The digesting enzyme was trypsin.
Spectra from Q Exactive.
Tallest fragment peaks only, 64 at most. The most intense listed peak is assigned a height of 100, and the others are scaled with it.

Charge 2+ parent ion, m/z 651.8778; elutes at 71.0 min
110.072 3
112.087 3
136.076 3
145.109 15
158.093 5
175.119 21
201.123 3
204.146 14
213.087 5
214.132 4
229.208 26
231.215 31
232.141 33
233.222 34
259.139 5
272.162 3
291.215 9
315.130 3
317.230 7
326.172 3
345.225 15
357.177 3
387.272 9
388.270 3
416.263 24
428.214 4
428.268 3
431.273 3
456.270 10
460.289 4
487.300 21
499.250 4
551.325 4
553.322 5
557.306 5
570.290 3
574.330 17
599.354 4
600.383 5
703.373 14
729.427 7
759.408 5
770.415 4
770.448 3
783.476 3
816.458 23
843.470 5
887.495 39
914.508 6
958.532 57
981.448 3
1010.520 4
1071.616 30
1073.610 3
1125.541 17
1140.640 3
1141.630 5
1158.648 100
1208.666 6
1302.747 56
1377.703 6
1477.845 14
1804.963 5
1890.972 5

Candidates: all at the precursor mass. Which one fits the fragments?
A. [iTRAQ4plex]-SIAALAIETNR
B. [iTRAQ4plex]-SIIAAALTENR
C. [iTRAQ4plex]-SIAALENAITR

Option C, [iTRAQ4plex]-SIAALENAITR. Series b and y, matched ions: 11 for A, 7 for B and 16 for C.

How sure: 99%
Ion assignments: 112.087: imm R-NH3, 145.109: whole tag, 158.093: y1-NH3, 175.119: y1, 204.146: a1, 232.141: b1, 259.139: y2-NH3, 315.130: internal-ENA, 317.230: a2, 345.225: b2, 357.177: internal-LEN, 388.270: a3, 416.263: b3, 428.214: internal-ALEN, 460.289: y4, 487.300: b4, 557.306: y5-NH3, 574.330: y5, 600.383: b5, 703.373: y6, 729.427: b6, 816.458: y7, 843.470: b7, 887.495: y8, 914.508: b8, 958.532: y9, 1071.616: y10, 1302.747: precursor
Looks chimeric with: [iTRAQ4plex]-ATRPPMPDDLRPQAEALPDLVR (4+, m/z 651.35): 387.272: y3, 599.354: y5, 783.476: y7, 1010.520: b8, 1125.541: b9, 1208.666: y11, 1477.845: y13, 1804.963: y16, 1890.972: b16